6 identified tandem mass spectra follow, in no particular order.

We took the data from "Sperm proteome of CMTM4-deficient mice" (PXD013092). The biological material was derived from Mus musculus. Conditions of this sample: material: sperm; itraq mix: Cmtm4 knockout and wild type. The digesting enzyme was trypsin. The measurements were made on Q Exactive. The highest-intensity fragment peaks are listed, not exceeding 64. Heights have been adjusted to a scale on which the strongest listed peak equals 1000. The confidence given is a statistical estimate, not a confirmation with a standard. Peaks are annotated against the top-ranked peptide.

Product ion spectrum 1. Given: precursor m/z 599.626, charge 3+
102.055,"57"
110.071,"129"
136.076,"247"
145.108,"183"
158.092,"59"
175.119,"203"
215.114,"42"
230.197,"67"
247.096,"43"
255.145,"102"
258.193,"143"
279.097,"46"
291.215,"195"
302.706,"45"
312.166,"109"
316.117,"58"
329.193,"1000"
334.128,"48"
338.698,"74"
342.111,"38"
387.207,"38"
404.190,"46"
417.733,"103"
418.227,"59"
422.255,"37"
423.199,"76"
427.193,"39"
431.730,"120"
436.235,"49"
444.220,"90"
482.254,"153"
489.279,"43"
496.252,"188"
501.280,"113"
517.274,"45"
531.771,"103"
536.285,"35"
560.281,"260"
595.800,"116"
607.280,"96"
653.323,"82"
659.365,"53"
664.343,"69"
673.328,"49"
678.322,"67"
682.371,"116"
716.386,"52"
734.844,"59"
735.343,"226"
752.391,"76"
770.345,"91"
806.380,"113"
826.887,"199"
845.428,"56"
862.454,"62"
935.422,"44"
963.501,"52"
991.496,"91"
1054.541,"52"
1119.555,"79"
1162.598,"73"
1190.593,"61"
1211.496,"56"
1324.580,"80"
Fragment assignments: 175.119 = y1 +R; 329.193 = y3 +GP; 444.220 = y4 +D; 607.280 = y5 +Y; 678.322 = y6 +A; 735.343 = y7 +G; 806.380 = y8 +A; 935.422 = y9 +E; 770.345 = y14²⁺; 258.193 = b1 +(itraq4)-I; 338.698 = b4²⁺ +FRD; 862.454 = b6 +GE; 431.730 = b6²⁺; 991.496 = b7 +E; 496.252 = b7²⁺; 531.771 = b8²⁺ +A; 1119.555 = b9 +G; 560.281 = b9²⁺; 1190.593 = b10 +A; 595.800 = b10²⁺; 734.844 = b12²⁺ +YD; 158.092 = y1-NH3; 255.145 = y2-NH3; 312.166 = y3-NH3; 427.193 = y4-NH3; 659.365 = b4-NH3; 716.386 = b5-NH3; 845.428 = b6-NH3; 230.197 = a1; 963.501 = a7; 1162.598 = a10; 279.097 = internal-YD; 102.055 = imm E; 136.076 = imm Y; 145.108 = intact tag
Candidate: (itraq4)-IFRDGEEAGAYDGPR, almost certain

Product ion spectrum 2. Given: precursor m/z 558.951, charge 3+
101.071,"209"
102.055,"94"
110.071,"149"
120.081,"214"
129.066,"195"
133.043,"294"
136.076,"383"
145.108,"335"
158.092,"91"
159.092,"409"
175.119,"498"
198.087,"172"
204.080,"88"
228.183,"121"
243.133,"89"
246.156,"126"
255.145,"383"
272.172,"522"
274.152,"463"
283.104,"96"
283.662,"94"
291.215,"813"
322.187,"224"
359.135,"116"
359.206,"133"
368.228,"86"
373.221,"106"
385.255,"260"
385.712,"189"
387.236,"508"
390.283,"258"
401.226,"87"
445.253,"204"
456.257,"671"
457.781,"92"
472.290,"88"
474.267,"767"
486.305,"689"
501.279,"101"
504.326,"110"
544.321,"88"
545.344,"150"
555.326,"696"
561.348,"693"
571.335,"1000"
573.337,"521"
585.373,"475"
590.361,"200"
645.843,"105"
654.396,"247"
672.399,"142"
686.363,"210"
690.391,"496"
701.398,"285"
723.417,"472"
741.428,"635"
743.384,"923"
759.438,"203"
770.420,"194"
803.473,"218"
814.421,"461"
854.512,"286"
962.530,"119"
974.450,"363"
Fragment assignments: 175.119 = y1 +R; 272.172 = y2 +P; 385.255 = y3 +L; 571.335 = y4 +W; 686.363 = y5 +D; 743.384 = y6 +G; 814.421 = y7 +A; 974.450 = y8 +C(cam); 274.152 = b1 +(itraq4)-E; 387.236 = b2 +L; 474.267 = b3 +S; 573.337 = b4 +V; 701.398 = b5 +Q; 158.092 = y1-NH3; 255.145 = y2-NH3; 368.228 = y3-NH3; 456.257 = b3-H2O; 555.326 = b4-H2O; 246.156 = a1; 545.344 = a4; 129.066 = internal-AG; 359.135 = internal-GDW; 101.071 = imm Q; 102.055 = imm E; 133.043 = imm C(cam); 159.092 = imm W; 145.108 = intact tag
Candidate: (itraq4)-ELSVQC(cam)AGDWLPR, almost certain

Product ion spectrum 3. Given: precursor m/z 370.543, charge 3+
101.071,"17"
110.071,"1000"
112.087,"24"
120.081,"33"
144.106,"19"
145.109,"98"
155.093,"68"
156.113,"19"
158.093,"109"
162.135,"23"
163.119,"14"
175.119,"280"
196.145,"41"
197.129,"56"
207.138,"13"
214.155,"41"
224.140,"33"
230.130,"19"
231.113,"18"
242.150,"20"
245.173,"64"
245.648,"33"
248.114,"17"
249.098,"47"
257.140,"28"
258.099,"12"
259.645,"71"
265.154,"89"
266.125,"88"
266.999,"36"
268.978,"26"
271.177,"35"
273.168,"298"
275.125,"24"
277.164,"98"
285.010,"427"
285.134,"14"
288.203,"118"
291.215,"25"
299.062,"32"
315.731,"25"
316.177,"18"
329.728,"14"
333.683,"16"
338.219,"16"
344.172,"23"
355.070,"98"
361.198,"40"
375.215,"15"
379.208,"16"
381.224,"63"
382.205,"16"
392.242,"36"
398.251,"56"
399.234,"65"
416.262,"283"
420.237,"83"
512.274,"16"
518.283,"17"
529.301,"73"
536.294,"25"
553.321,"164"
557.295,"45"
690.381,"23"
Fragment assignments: 175.119 = y1 +R; 288.203 = y2 +L; 416.262 = y3 +Q; 553.321 = y4 +H; 277.164 = y4²⁺; 690.381 = y5 +H; 273.168 = b1 +(itraq4)-Q; 420.237 = b2 +F; 557.295 = b3 +H; 158.093 = y1-NH3; 271.177 = y2-NH3; 398.251 = y3-H2O; 399.234 = y3-NH3; 536.294 = y4-NH3; 245.173 = a1; 392.242 = a2; 529.301 = a3; 214.155 = internal-QL-CO; 242.150 = internal-QL; 257.140 = internal-FH-CO; 266.125 = internal-HQ; 275.125 = internal-HH; 285.134 = internal-FH; 379.208 = internal-HQL; 101.071 = imm Q; 110.071 = imm H; 112.087 = imm R-NH3; 120.081 = imm F; 145.109 = intact tag
Candidate: (itraq4)-QFHHQLR, highly likely

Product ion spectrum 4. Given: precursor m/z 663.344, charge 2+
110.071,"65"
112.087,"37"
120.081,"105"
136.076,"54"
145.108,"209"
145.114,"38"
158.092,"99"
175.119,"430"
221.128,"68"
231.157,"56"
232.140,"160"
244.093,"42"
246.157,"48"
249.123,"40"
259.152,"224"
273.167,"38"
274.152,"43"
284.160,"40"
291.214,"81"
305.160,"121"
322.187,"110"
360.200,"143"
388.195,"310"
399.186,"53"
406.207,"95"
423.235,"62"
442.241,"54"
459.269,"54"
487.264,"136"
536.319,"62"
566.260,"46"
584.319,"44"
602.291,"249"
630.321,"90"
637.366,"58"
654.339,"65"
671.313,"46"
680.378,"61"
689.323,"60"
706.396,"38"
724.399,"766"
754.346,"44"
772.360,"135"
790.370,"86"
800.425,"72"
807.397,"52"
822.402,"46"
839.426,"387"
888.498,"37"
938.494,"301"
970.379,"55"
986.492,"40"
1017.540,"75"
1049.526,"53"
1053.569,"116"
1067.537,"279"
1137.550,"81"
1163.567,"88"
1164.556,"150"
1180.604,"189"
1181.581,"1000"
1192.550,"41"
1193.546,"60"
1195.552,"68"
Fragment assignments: 175.119 = y1 +R; 322.187 = y2 +F; 423.235 = y3 +T; 536.319 = y4 +L; 637.366 = y5 +T; 724.399 = y6 +S; 839.426 = y7 +D; 938.494 = y8 +V; 1067.537 = y9 +E; 259.152 = b1 +(itraq4)-N; 388.195 = b2 +E; 487.264 = b3 +V; 602.291 = b4 +D; 689.323 = b5 +S; 790.370 = b6 +T; 158.092 = y1-NH3; 305.160 = y2-NH3; 406.207 = y3-NH3; 822.402 = y7-NH3; 1049.526 = y9-H2O; 671.313 = b5-H2O; 772.360 = b6-H2O; 986.492 = b8-H2O; 231.157 = a1; 360.200 = a2; 459.269 = a3; 654.339 = p-H2O²⁺; 221.128 = internal-TF-CO; 249.123 = internal-TF; 112.087 = imm R-NH3; 120.081 = imm F; 145.108 = intact tag
Candidate: (itraq4)-NEVDSTLTFR, almost certain

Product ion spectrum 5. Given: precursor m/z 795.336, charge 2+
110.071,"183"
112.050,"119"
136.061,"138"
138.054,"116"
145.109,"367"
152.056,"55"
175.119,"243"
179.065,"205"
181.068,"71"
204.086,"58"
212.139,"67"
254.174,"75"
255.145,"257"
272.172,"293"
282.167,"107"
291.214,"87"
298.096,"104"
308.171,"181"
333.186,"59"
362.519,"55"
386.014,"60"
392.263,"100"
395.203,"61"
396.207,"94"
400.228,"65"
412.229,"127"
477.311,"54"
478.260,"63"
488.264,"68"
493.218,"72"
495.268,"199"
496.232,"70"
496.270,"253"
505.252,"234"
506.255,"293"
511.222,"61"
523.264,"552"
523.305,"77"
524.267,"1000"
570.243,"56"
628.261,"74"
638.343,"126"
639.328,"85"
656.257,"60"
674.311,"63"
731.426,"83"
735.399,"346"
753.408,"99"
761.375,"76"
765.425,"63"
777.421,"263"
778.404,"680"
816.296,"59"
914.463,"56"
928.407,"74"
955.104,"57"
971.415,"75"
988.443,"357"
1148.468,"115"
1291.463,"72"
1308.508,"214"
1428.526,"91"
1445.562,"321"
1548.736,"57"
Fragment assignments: 175.119 = y1 +R; 333.186 = y3 +SA; 493.218 = y4 +C(cam); 988.443 = y9; 1148.468 = y10 +C(cam); 1308.508 = y11 +C(cam); 282.167 = b1 +(itraq4)-H; 971.415 = y9-NH3; 1291.463 = y11-NH3; 254.174 = a1; 110.071 = imm H; 145.109 = intact tag
Candidate: (itraq4)-HC(cam)C(cam)PGGFHC(cam)SAR, almost certain

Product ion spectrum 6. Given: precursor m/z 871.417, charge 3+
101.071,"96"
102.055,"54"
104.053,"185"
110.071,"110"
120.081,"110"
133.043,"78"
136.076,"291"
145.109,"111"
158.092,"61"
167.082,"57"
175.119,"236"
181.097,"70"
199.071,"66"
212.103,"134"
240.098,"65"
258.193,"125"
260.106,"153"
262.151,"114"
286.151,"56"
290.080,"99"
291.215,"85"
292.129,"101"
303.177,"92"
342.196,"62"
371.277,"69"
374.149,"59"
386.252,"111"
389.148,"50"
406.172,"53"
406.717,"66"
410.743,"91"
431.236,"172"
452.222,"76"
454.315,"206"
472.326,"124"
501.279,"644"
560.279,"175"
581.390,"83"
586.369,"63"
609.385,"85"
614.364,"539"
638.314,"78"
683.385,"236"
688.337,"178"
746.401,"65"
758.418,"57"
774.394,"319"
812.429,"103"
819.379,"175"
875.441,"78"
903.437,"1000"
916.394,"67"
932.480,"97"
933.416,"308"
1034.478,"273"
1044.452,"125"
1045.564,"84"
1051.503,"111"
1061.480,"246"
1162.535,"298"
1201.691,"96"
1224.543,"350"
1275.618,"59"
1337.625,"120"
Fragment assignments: 175.119 = y1 +R; 303.177 = y2 +Q; 431.236 = y3 +Q; 560.279 = y4 +E; 688.337 = y5 +Q; 819.379 = y6 +M; 933.416 = y7 +N; 1061.480 = y8 +Q; 1224.543 = y9 +Y; 1337.625 = y10 +L; 258.193 = b1 +(itraq4)-L; 386.252 = b2 +Q; 501.279 = b3 +D; 614.364 = b4 +L; 774.394 = b5 +C(cam); 903.437 = b6 +E; 1034.478 = b7 +M; 1162.535 = b8 +Q; 1275.618 = b9 +L; 158.092 = y1-NH3; 286.151 = y2-NH3; 916.394 = y7-NH3; 1044.452 = y8-NH3; 586.369 = a4; 746.401 = a5; 875.441 = a6; 260.106 = internal-MQ; 290.080 = internal-C(cam)E; 292.129 = internal-YQ; 374.149 = internal-QNM; 389.148 = internal-DLC(cam); 406.172 = internal-YQN; 101.071 = imm Q; 102.055 = imm E; 104.053 = imm M; 133.043 = imm C(cam); 136.076 = imm Y; 145.109 = intact tag
Candidate: (itraq4)-LQDLC(cam)EMQLLYQNMQEQQR, almost certain